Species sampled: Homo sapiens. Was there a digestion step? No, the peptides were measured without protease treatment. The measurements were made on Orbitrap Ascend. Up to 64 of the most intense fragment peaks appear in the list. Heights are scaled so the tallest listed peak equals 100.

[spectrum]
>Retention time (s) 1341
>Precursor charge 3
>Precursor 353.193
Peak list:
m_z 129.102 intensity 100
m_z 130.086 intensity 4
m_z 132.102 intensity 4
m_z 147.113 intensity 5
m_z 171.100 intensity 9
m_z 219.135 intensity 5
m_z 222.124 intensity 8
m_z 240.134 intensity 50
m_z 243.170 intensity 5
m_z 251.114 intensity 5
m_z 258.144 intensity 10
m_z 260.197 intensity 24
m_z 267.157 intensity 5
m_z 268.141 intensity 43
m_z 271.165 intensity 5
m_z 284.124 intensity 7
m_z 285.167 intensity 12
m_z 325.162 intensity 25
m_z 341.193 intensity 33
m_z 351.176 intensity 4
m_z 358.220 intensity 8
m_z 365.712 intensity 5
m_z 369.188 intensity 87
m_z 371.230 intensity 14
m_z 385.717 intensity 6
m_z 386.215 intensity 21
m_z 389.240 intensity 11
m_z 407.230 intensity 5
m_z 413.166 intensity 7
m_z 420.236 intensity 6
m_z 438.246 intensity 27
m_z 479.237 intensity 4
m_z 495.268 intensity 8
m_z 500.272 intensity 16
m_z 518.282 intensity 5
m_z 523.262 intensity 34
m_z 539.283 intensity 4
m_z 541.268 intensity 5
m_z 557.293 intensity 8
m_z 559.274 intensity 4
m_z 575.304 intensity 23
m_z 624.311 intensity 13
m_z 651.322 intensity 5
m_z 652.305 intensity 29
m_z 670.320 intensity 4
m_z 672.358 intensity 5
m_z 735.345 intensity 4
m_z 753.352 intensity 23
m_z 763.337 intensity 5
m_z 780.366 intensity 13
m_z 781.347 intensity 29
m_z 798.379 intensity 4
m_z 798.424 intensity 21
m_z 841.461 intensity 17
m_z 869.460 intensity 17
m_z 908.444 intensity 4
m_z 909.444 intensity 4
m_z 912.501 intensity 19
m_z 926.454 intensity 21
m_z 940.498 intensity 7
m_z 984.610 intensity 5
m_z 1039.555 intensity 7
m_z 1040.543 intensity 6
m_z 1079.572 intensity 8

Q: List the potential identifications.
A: QRTPGEEKI, probability 99%

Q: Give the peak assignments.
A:
132.10  y1
240.13  internal EK-H2O
243.17  y2-NH3
258.14  internal EK
260.20  y2
267.16  b2-H2O
268.14  b2-NH3
284.12  internal PGE
285.17  b2
358.22  a3
369.19  b3-NH3
371.23  y3-H2O
386.22  b3
389.24  y3
413.17  internal PGEE
500.27  y4-H2O
518.28  y4
523.26  b5-NH3
557.29  y5-H2O
575.30  y5
651.32  b6-H2O
652.31  b6-NH3
672.36  y6
780.37  b7-H2O
781.35  b7-NH3
798.38  b7
909.44  b8-NH3

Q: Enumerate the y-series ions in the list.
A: y1, y2, y3, y4, y5 and y6.

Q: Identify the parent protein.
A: RNA-binding protein FXR1 (FXR1, P51114), residues 595 to 603.

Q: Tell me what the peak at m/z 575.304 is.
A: The identity of the m/z 575.304 peak is y5: the last 5 residues (GEEKI), charge 1+.

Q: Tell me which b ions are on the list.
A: b2, b3 and b7.